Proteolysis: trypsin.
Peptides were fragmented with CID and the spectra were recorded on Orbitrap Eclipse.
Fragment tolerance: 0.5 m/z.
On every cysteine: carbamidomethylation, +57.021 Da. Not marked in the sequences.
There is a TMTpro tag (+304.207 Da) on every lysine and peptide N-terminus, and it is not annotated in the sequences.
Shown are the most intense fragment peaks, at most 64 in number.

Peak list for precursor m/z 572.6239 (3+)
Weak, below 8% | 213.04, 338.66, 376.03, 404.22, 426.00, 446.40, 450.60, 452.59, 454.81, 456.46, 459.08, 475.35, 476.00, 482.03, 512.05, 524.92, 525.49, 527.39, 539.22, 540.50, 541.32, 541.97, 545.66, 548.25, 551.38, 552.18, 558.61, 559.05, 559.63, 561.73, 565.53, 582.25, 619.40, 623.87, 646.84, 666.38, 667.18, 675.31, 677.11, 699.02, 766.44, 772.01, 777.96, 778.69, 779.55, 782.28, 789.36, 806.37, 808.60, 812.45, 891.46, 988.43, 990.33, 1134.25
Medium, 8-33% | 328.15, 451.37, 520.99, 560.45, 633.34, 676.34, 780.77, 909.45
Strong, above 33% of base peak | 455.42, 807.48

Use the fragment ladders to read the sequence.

Precursor: m/z 572.6239; charge: 3+; neutral mass: 1714.850 Da.

For the y series, read from the C-terminus and start from water plus a proton (19.018):
y1 451.37: +432.35 = K(+304.21)
y2 582.25: +130.88 = M
y4 812.45: +230.20 = a gap (could be D + D, or E + T, or M + V, in either order)
y5 909.45: +97.00 = P
Subtract the last y ion from the whole peptide (MH+): 806.41 = unidentified residues

The b series goes from the N-terminus, and its starting value is a proton (1.007):
b? 676.34: +675.33 = unidentified residues
b? 807.48: +131.14 = M

Combined: [675.33]MP[230.20]MK. These steps give only the mass of each gap.

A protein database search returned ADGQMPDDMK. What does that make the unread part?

675.33: (+304.21)-ADGQ, 675.351 by calculation
230.20: DD, 230.054 by calculation
The peptide's calculated mass is 1714.852 Da.

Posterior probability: 99%
Interpreted peaks: 451.37 -> y1, 582.25 -> y2, 812.45 -> y4, 909.45 -> y5, 455.42 -> y5²⁺, 520.99 -> y6²⁺, 676.34 -> b4, 807.48 -> b5, 404.22 -> b5²⁺, 633.34 -> b9²⁺, 891.46 -> y5-H2O, 789.36 -> b5-H2O, 808.60 -> b5 M+1